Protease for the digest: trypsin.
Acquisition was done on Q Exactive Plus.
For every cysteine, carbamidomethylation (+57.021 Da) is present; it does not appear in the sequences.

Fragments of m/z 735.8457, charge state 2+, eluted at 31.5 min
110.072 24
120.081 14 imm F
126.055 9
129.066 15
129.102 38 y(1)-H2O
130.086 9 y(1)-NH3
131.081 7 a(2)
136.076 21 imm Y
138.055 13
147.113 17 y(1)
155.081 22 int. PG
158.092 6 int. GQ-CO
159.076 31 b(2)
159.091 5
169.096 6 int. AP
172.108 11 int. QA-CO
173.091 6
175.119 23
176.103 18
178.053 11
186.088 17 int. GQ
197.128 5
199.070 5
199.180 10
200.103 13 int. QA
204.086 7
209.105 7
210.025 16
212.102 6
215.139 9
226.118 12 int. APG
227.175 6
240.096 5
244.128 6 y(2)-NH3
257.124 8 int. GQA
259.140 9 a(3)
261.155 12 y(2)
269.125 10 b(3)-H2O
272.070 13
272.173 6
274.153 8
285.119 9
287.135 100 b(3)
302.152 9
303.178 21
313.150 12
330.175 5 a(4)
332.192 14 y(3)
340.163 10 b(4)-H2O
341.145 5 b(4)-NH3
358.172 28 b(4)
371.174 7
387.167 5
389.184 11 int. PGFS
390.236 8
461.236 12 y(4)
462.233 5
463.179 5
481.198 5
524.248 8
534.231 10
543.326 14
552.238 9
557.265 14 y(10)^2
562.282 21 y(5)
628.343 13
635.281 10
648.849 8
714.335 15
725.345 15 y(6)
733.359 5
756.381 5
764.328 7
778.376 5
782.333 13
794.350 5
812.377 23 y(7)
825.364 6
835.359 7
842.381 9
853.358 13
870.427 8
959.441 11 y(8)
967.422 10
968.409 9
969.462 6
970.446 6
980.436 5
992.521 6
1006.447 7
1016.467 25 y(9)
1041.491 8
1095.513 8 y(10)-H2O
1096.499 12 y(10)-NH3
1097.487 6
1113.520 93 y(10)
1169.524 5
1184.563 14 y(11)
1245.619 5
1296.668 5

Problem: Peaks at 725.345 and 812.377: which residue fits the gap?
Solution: Difference 87.032, in line with serine (S) (residue mass 87.032).

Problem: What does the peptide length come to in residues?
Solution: 14 residues long.

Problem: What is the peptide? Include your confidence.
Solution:
* TGQAPGFSYTEANK - near certain, 99%

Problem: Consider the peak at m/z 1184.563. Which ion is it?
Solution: mz=1184.563; ion=y(11); description=the last 11 residues (APGFSYTEANK), charge 1+